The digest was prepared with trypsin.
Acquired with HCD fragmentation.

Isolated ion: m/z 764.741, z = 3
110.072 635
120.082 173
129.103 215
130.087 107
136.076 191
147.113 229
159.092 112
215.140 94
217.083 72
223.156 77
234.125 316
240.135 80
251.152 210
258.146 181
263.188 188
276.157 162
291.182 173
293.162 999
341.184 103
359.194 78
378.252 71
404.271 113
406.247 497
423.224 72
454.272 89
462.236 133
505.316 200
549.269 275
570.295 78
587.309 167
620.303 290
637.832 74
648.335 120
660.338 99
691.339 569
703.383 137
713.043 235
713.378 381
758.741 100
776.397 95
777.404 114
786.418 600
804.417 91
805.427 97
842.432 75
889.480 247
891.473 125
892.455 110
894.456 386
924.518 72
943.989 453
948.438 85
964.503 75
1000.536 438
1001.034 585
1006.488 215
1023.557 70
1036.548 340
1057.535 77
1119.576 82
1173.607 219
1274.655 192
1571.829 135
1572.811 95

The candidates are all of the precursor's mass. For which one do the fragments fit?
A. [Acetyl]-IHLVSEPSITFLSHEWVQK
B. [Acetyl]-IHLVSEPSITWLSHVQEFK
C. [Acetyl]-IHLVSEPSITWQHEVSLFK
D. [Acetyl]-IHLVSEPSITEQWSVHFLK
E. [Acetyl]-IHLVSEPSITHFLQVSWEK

Best fit: E
Matched b and y ions stand at 13 for A, 14 for B, 13 for C, 13 for D and 20 for E.

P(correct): 99%
Fragment matches:
mz,ion
110.072,H immonium
120.082,F immonium
129.103,y1-H2O
130.087,y1-NH3
147.113,y1
159.092,W immonium
215.140,int(IT)
217.083,int(SE)
223.156,int(HL-CO)
251.152,int(HL)
258.146,y2-H2O
276.157,y2
293.162,b2
378.252,a3
406.247,b3
462.236,y3
505.316,b4
549.269,y4
587.309,y9²⁺
637.832,y10²⁺
648.335,y5
703.383,b6-H2O
713.043,y18³⁺
713.378,y18³⁺ iso1
758.741,p-H2O³⁺
776.397,y6
786.418,y13²⁺
842.432,y14-NH3²⁺
889.480,y7
894.456,y15²⁺
943.989,y16²⁺
1000.536,y17²⁺
1001.034,y17²⁺ iso1
1036.548,y8
1173.607,y9
1274.655,y10
1571.829,y13